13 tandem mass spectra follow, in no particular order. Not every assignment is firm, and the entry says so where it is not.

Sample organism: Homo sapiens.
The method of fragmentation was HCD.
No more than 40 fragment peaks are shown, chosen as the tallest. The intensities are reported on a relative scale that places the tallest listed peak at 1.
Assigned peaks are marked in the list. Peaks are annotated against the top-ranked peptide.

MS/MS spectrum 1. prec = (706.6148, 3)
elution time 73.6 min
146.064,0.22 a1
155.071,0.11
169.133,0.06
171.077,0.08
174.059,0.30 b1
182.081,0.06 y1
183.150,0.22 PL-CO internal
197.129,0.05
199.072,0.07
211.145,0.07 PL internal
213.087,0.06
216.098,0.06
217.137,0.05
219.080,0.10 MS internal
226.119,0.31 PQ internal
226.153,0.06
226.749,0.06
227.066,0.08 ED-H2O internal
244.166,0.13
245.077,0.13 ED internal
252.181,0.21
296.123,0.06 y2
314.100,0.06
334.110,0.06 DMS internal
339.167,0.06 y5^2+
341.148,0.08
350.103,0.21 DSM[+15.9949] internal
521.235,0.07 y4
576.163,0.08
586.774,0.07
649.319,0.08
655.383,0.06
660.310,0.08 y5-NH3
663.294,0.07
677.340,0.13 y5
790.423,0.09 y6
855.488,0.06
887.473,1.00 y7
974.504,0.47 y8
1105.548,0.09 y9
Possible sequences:
1. [+42.0106]-MEDSM[+15.9949]DMDMSPLRPQNY (45%)
2. [+42.0106]-MEDSMDM[+15.9949]DMSPLRPQNY (45%)
The fragments leave the site open.
Protein's organism: Homo sapiens

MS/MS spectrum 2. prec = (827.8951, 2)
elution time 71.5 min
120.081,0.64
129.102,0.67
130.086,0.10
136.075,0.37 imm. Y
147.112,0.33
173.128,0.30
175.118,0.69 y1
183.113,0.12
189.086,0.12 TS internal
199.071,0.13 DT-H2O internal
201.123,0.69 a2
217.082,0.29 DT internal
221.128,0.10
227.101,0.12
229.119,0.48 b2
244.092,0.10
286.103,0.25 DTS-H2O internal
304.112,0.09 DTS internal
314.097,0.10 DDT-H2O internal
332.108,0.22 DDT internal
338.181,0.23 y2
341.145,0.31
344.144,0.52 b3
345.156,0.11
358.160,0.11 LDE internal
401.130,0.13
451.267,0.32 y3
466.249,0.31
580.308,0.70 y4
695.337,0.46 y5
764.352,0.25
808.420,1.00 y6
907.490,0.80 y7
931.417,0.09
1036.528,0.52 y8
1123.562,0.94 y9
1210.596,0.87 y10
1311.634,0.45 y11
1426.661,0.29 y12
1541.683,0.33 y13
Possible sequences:
1. IDDTSSEVLDELYR (99%)
Formula: C70H111N17O29
Explained intensity: 75%
Protein's organism: Homo sapiens

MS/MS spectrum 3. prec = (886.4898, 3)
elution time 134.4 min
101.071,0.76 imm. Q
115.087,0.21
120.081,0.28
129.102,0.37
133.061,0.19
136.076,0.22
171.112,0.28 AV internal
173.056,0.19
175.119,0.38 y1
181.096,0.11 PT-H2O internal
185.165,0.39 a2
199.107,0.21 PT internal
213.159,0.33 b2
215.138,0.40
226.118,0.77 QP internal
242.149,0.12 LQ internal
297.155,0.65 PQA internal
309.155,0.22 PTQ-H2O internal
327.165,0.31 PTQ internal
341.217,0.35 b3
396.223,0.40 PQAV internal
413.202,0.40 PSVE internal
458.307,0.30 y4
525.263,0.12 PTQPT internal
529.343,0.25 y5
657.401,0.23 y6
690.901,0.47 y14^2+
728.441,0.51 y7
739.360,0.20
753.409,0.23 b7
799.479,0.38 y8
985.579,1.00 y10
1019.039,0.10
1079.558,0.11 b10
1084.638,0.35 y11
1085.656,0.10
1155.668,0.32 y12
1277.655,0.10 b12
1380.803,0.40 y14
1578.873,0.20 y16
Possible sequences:
1. VLQPSVEPTQPTPQAVVSAAQAGLLR (99%)
Formula: C117H197N33O37
Explained intensity: 82%
Protein's organism: Homo sapiens

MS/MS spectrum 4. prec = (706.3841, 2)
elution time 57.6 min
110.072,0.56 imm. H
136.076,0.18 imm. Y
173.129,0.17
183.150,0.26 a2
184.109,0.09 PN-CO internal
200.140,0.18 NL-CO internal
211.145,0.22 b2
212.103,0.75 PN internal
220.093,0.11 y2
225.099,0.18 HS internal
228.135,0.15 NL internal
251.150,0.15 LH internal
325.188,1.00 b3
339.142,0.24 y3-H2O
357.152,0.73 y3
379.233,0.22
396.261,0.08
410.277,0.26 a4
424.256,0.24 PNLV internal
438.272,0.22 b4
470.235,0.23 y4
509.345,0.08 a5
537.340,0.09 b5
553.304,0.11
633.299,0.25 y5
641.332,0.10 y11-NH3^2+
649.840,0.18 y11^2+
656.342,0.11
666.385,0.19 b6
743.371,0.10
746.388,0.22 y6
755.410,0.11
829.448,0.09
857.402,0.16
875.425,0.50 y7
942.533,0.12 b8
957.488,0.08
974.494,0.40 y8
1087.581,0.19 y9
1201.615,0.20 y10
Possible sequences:
1. LPNLVELYLHSN (99%)
Formula: C65H102N16O19
Explained intensity: 87%
Protein's organism: Homo sapiens

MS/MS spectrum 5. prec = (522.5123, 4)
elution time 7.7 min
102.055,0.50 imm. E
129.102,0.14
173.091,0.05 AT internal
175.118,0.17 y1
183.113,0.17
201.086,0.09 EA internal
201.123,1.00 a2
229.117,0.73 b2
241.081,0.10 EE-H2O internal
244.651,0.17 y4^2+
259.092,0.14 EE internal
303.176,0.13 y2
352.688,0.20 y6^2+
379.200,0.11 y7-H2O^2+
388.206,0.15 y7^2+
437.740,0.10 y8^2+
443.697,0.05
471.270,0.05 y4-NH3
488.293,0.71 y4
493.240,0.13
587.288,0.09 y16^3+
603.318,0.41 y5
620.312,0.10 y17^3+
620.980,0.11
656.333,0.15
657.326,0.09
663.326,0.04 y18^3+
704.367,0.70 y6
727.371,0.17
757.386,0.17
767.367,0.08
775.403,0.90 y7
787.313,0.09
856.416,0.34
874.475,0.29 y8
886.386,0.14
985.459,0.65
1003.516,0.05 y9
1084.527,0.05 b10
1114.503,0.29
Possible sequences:
1. VEVVRDGEAEEVATN[+0.9840]GKQR (99%)
Formula: C85H143N27O34
Explained intensity: 72%
Protein's organism: Homo sapiens

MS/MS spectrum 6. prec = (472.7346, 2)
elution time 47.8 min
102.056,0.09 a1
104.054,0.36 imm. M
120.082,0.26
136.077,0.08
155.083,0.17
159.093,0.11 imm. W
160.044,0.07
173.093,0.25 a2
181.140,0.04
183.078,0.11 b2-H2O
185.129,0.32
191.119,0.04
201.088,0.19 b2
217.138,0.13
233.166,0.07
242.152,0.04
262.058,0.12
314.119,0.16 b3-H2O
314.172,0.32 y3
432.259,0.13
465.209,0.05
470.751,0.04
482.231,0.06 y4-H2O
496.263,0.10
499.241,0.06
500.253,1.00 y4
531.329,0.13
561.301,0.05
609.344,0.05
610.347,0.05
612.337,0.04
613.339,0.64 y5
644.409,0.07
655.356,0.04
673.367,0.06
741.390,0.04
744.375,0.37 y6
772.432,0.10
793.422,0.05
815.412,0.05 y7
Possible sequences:
1. [+42.0106]-SAMLWPPT (90%)
Formula: C44H65N9O12S
Explained intensity: 61%

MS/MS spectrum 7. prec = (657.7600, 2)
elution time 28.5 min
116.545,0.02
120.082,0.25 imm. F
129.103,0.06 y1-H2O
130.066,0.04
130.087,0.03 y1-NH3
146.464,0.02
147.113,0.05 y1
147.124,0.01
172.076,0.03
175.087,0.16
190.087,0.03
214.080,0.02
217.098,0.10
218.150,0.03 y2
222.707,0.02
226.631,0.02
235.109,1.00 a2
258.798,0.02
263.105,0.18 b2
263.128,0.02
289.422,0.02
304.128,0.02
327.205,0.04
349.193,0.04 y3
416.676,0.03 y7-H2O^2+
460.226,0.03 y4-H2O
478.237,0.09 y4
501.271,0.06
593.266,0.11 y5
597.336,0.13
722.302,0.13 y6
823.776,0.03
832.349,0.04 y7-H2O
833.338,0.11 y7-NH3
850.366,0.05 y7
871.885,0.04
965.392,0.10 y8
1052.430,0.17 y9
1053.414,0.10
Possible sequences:
1. DFSDQEDEMAK (90%)
Formula: C53H79N13O24S
Explained intensity: 72%
Protein's organism: Homo sapiens

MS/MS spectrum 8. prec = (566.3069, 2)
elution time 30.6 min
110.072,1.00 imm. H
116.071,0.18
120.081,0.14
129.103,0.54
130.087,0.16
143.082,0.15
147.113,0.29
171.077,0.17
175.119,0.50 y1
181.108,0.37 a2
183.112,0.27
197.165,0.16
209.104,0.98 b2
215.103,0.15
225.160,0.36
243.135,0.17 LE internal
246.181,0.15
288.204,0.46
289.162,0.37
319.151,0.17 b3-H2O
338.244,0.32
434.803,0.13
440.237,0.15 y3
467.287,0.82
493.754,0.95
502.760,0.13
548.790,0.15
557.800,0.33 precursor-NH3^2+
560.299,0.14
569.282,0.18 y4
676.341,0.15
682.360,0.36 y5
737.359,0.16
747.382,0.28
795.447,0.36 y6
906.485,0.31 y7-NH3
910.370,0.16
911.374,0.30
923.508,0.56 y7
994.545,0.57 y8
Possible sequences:
1. HAQLLEQHR (99%)
Formula: C48H78N18O14
Explained intensity: 45%
Protein's organism: Homo sapiens

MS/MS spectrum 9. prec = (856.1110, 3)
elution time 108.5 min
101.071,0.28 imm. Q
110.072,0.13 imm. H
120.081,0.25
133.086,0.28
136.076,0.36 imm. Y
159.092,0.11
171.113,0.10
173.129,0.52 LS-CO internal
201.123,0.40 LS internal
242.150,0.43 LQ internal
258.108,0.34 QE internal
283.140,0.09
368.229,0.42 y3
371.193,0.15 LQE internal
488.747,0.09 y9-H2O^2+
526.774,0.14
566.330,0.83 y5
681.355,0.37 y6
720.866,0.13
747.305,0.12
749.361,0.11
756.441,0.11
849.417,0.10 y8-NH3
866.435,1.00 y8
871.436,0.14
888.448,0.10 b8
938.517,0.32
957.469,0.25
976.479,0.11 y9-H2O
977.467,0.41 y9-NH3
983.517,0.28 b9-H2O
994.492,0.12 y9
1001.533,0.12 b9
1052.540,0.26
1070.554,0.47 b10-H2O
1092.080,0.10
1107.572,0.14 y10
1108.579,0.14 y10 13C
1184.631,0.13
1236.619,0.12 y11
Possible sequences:
1. LPLNTDAYLSLQELQGQDPTHLV as its M+1 isotope (90%)
Formula: C114H181N29O38
Explained intensity: 74%
Protein's organism: Homo sapiens

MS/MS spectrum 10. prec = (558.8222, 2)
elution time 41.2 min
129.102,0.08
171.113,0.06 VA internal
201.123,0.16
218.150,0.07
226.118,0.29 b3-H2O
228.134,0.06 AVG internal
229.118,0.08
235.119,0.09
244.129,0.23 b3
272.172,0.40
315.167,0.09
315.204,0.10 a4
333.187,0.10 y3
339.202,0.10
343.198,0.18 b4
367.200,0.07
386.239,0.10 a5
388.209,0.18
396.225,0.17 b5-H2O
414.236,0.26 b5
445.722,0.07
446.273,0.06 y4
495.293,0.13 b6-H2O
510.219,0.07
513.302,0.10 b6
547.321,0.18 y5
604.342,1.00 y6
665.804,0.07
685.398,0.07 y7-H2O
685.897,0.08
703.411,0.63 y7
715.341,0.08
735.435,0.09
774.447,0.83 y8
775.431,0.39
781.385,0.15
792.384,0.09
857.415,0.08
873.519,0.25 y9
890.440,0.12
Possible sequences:
1. GSVVAVGTLTGR (99%)
Formula: C47H85N15O16
Explained intensity: 65%
Protein's organism: Homo sapiens

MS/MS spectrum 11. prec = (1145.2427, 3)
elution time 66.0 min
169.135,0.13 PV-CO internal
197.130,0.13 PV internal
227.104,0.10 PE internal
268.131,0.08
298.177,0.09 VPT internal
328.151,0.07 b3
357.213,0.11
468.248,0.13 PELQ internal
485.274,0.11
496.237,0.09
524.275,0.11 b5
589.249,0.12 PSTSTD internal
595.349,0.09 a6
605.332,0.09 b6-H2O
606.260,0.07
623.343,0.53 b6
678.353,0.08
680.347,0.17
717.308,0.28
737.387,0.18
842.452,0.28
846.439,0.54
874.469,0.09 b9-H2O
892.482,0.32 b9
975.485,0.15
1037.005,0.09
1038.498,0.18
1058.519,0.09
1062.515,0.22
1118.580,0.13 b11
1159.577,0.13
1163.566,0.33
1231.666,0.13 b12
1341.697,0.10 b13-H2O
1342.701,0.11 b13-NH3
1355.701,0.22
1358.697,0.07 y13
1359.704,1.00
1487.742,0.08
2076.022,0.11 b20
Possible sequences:
1. TPEPVVPTAPELQPSTSTDQPVTSEPTSQVTRG (90%)
Formula: C146H237N39O56
Explained intensity: 37%
Protein's organism: Homo sapiens

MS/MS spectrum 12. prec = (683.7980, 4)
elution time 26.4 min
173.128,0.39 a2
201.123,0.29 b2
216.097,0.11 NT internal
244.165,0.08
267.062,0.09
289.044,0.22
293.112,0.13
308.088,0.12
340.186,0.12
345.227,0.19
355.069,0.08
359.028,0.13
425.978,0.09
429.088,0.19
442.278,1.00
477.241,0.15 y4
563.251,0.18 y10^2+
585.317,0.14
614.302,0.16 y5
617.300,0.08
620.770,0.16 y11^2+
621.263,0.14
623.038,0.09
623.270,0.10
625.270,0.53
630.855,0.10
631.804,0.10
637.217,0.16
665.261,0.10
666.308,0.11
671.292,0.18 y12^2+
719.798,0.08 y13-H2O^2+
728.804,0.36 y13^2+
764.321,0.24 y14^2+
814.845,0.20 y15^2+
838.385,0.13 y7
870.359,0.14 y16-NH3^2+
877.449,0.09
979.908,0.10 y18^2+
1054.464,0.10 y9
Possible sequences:
1. SLLDNTESDQTADTDASESHHSTNR as its M+1 isotope (90%)
Formula: C106H167N35O50
Explained intensity: 42%
Protein's organism: Homo sapiens

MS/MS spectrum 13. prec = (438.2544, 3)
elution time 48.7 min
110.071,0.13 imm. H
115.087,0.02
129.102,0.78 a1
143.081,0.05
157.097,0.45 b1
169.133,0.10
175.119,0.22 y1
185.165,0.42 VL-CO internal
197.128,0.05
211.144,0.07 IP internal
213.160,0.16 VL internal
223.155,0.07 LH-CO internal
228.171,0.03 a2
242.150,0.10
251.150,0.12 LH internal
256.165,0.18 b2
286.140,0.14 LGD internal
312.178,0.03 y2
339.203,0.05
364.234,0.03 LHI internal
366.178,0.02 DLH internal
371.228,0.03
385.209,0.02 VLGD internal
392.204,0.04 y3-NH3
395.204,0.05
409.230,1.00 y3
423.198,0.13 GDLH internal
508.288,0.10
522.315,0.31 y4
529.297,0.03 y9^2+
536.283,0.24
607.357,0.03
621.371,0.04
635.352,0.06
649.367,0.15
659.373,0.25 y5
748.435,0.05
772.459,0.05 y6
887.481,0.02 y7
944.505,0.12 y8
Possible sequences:
1. [+43.0058]-LVLGDLHIPHR (99%)
Formula: C59H97N19O15
Explained intensity: 81%
Protein's organism: Homo sapiens